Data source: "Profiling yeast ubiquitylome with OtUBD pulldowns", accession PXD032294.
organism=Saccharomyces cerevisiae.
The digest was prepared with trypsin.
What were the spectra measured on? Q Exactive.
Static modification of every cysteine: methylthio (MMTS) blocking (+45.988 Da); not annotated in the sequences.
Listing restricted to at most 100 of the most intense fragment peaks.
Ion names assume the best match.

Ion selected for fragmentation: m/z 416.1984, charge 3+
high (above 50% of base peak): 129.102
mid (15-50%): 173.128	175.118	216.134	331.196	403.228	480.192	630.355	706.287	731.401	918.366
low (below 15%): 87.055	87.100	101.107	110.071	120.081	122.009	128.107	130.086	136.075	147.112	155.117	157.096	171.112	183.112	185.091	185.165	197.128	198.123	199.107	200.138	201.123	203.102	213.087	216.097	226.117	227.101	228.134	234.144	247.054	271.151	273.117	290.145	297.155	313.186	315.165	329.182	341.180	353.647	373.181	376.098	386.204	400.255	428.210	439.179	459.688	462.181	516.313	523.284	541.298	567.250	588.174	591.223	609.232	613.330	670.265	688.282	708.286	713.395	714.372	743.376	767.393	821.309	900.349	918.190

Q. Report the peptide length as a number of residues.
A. Length: 11 residues.

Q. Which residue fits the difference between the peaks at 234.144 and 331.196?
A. The interval measures 97.052 and matches proline (P), residue mass 97.053.

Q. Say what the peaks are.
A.
immonium K 101.107
y1-H2O 129.102
y1-NH3 130.086
y1 147.112
y3-H2O++ 157.096
a2 173.128
b2-H2O 183.112
int(PS) 185.091
int(PE-CO) 199.107
b2 201.123
int(PD) 213.087
y2-H2O 216.134
int(PE) 227.101
y2 234.144
int(CP) 247.054
b5++ 271.151
y3-H2O 313.186
y3 331.196
int(KPD) 341.180
y6++ 353.647
int(PEC) 376.098
int(SKPD) 428.210
int(PDPE) 439.179
y8++ 459.688
y4-H2O 462.181
y4 480.192
b5-H2O 523.284
b5 541.298
y10++ 567.250
int(PDPEC) 588.174
y5-H2O 591.223
y5 609.232
y6-H2O 688.282
y6 706.287
b7 767.393
y7 821.309
y8-H2O 900.349
y8 918.366

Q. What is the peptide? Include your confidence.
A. ISKPDPECPSK
How sure: firm, 99%
Probable second peptide in the scan: VTNIIDR, 2+, precursor 415.74. Ions: y1 175.118, y2 290.145, b3 315.165, y3 403.228, y4 516.313, y5 630.355, y6 731.401